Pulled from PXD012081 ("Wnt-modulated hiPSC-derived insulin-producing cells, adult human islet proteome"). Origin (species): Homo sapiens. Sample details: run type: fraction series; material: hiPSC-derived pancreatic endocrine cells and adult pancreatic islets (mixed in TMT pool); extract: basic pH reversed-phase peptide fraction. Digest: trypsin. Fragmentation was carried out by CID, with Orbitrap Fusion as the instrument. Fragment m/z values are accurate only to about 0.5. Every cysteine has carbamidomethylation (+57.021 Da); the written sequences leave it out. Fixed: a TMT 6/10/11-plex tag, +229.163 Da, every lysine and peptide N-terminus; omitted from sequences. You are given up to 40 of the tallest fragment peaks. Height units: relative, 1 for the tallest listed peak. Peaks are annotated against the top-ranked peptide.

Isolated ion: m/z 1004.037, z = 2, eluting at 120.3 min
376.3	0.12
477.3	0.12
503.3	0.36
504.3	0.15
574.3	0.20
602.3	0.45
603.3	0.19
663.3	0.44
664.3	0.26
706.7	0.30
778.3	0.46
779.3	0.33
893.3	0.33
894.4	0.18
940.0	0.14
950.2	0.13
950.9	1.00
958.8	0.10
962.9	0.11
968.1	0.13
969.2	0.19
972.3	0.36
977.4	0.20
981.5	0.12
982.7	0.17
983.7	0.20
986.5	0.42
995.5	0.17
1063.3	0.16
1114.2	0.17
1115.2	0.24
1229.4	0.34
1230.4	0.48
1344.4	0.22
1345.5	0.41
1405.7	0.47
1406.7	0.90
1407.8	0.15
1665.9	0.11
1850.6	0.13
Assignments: 376.3 y1 +K | 477.3 y2 +T | 663.3 y4 +SV | 778.3 y5 +D | 893.3 y6 +N(deam) | 1405.7 y11 | 503.3 b2 +LC | 602.3 b3 +V | 1114.2 b8 | 1229.4 b9 +N(deam) | 1344.4 b10 +D | 574.3 a3 | 504.3 b2 iso1 | 603.3 b3 iso1 | 894.4 y6 iso1
Ranking:
- LCVPAMNVN(deam)DSVTK	highly likely, 95%
PTMs: deamidation on N9 | Molecular formula: C80[13C]8H149N19[15N]2O27S2 | Bond coverage: 7 of 13 | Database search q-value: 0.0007 | Precursor neutral mass: 2006.059 Da | Stretches of unproven order: L1-C2, P4-V8, S11-V12